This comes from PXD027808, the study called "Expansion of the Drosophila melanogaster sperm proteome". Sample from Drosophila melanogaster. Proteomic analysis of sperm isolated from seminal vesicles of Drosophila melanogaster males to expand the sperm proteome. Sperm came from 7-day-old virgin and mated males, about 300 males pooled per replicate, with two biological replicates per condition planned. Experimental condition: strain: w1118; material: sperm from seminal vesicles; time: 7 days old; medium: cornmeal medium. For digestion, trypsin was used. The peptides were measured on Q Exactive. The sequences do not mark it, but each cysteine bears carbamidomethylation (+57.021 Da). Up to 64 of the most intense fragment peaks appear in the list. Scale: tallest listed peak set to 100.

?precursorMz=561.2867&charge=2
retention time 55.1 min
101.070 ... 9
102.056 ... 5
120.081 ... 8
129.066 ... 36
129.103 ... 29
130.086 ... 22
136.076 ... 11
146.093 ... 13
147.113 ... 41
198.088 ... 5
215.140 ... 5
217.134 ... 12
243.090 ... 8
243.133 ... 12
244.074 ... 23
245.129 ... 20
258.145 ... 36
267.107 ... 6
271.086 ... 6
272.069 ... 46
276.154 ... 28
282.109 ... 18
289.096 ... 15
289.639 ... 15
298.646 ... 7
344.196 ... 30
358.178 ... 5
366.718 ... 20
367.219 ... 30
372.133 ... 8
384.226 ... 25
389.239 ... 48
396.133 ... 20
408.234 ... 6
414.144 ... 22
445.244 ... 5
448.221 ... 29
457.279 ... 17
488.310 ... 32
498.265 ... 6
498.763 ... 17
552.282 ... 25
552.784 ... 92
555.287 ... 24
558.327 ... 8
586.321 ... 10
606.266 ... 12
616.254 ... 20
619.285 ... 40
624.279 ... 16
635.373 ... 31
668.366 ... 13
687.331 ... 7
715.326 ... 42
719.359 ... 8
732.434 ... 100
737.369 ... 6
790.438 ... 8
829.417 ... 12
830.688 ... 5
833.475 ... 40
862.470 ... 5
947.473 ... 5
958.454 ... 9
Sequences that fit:
  QCTPFVLEK (very strong, 99%)
Modifications: only the fixed ones; Elemental formula: C50H80N12O15S; Calculated mass: 1120.5587 Da; Mass error: +0.1 ppm; Protein's organism: Drosophila melanogaster; Neutral mass: 1120.559 Da; Residues whose order the peaks leave open: Q1-C2
Ion assignments: 732.434 is y6+, 389.239 is y3+, 272.069 is b2-NH3+, 715.326 is b6-H2O+, 147.113 is y1+, 833.475 is y7+, 258.145 is y2-H2O+, 488.310 is y4+, 635.373 is y5+, 344.196 is int. PFV, 129.103 is y1-H2O+, 276.154 is y2+, 552.282 is parent-H2O++, 130.086 is y1-NH3+, 245.129 is int. PF, 616.254 is b5-H2O+, 366.718 is y6++, 457.279 is int. PFVL, 289.096 is b2+, 217.134 is int. PF-CO, 243.133 is int. LE, 586.321 is int. PFVLE, 101.070 is a1+, 120.081 is immonium F, 372.133 is b3-H2O+, 271.086 is b2-H2O+, 408.234 is y7-H2O++, 102.056 is immonium E, 445.244 is int. TPFV, 215.140 is int. LE-CO
Probable second peptide in the scan: EHM[Oxidation]PIINTLGNPGM[Oxidation]K/3 at m/z 561.94, with 267.107 is b2+, 414.144 is b3+, 448.221 is y4+, 619.285 is y6+, 624.279 is b5+, 737.369 is b6+